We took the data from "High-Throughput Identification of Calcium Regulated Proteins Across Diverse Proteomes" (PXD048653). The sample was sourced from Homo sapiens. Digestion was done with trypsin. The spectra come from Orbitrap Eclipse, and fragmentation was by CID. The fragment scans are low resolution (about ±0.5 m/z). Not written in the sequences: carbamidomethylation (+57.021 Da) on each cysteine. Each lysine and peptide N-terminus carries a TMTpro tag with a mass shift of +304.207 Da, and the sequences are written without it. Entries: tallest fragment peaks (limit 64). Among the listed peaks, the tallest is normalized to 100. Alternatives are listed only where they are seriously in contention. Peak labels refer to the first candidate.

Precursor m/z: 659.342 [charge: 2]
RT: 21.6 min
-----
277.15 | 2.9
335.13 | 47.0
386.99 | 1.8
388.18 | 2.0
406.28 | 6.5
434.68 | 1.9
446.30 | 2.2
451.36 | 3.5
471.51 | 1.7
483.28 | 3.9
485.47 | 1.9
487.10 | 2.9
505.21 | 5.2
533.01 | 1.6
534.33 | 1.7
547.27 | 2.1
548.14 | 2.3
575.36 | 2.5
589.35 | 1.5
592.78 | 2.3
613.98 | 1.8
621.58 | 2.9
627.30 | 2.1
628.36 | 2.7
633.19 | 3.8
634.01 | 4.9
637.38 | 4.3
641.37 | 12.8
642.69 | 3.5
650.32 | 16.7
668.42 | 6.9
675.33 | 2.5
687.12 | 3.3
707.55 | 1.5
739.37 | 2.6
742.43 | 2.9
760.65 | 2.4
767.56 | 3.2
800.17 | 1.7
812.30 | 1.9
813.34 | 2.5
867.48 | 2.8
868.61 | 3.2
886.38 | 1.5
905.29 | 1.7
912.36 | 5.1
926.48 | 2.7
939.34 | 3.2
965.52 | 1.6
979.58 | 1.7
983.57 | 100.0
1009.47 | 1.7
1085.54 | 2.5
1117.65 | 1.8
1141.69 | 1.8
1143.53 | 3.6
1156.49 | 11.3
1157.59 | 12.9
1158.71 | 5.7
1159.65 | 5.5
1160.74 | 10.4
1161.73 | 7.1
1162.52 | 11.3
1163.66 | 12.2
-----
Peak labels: 335.13 (y2), 813.34 (y6), 912.36 (y7), 406.28 (b1), 505.21 (b2), 668.42 (b3), 767.56 (b4), 868.61 (b5), 983.57 (b6), 1143.53 (b7), 633.19 (y5-NH3), 965.52 (b6-H2O)
Proposed sequence: TVYVTDCR
Estimated probability: 99%
Runners-up: none close
Modified residues: only the fixed ones; Chemical formula: C50[13C]7H93N13[15N]2O18S; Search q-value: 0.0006; From protein: Zinc finger protein 618 (ZNF618, Q5T7W0); Position in protein: 613-620; Neutral mass: 1316.669 Da; Order taken from the database: none